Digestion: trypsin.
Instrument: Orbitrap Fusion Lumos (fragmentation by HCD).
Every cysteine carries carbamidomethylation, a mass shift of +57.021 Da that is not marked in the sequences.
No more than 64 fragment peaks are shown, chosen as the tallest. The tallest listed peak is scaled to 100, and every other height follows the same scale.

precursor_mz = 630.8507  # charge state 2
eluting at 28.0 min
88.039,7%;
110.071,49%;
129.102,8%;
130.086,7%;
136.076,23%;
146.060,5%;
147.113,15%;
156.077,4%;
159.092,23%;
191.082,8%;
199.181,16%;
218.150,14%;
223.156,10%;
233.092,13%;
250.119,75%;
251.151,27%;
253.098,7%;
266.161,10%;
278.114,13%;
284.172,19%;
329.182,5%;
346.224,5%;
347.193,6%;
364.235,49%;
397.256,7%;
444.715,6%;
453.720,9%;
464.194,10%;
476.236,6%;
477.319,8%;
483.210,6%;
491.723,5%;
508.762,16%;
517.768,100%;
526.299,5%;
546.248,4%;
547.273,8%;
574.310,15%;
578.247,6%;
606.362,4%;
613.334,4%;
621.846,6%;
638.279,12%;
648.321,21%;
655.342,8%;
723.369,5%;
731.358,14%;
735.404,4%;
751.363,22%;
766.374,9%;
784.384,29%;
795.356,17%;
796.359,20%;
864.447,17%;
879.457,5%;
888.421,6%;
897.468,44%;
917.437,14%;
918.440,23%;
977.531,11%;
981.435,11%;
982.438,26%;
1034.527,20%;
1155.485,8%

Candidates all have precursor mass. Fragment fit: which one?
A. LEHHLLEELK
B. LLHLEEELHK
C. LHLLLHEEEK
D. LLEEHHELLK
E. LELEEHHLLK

B, sequence LLHLEEELHK. The number of matched b and y ions is 2 for A, 16 for B, 7 for C, 6 for D and 5 for E.

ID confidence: 0.99
Peak labels:
immonium H: 110.071
y1-H2O: 129.102
y1-NH3: 130.086
y1: 147.113
a2: 199.181
LH-CO internal: 223.156
LH internal: 251.151
y2-H2O: 266.161
y2: 284.172
b3-H2O: 346.224
b3: 364.235
y3: 397.256
b4: 477.319
y8-H2O++: 508.762
y8++: 517.768
y4: 526.299
y9++: 574.310
b5: 606.362
parent-H2O++: 621.846
y5: 655.342
b6: 735.404
y6-H2O: 766.374
y6: 784.384
b7: 864.447
y7-H2O: 879.457
y7: 897.468
b8: 977.531
y8: 1034.527